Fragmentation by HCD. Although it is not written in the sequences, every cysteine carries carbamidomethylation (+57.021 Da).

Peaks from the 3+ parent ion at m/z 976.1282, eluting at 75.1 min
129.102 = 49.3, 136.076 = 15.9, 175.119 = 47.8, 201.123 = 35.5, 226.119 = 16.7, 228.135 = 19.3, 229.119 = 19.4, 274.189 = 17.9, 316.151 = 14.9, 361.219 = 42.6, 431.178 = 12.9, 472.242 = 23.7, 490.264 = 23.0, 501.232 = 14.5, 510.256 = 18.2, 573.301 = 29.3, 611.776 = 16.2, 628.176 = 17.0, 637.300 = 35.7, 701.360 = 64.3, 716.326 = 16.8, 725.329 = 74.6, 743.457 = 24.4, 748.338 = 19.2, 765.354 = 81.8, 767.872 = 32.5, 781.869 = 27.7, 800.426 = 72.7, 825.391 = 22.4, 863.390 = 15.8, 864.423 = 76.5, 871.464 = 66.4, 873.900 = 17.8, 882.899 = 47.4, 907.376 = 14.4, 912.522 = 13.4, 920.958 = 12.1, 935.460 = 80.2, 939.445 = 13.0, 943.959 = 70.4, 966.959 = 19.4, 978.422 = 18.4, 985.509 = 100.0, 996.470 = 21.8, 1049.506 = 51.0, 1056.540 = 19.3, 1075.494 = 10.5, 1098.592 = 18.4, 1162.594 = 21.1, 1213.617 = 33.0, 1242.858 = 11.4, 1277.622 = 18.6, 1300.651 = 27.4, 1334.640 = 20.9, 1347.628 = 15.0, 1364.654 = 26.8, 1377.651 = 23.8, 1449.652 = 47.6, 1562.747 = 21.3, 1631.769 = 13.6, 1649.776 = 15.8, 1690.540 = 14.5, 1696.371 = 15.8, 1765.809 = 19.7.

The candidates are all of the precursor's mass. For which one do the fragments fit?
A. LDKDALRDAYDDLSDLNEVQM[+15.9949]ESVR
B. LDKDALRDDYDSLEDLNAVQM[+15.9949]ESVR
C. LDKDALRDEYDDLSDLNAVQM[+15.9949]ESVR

C. Totals of matched b and y ions: 10 for A, 18 for B and 25 for C.

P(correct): 0.99
Assigned peaks:
- 136.076: immonium Y
- 175.119: y1
- 201.123: a2
- 228.135: int LN
- 229.119: b2
- 274.189: y2
- 316.151: int DLS
- 361.219: y3
- 431.178: int DDLS
- 472.242: b4
- 490.264: y4
- 573.301: y5-CH4SO
- 637.300: y5
- 701.360: y6-CH4SO
- 716.326: b12-H2O 2+
- 725.329: b12 2+
- 748.338: y6-NH3
- 765.354: y6
- 781.869: b13 2+
- 800.426: y7-CH4SO
- 825.391: b14 2+
- 864.423: y7
- 871.464: y8-CH4SO
- 873.900: b15-H2O 2+
- 882.899: b15 2+
- 935.460: y8
- 939.445: b16 2+
- 985.509: y9-CH4SO
- 996.470: b17 2+
- 1049.506: y9
- 1056.540: b9
- 1098.592: y10-CH4SO
- 1162.594: y10
- 1213.617: y11-CH4SO
- 1277.622: y11
- 1300.651: y12-CH4SO
- 1334.640: b11
- 1347.628: y12-NH3
- 1364.654: y12
- 1449.652: b12
- 1562.747: b13
- 1631.769: b14-H2O
- 1649.776: b14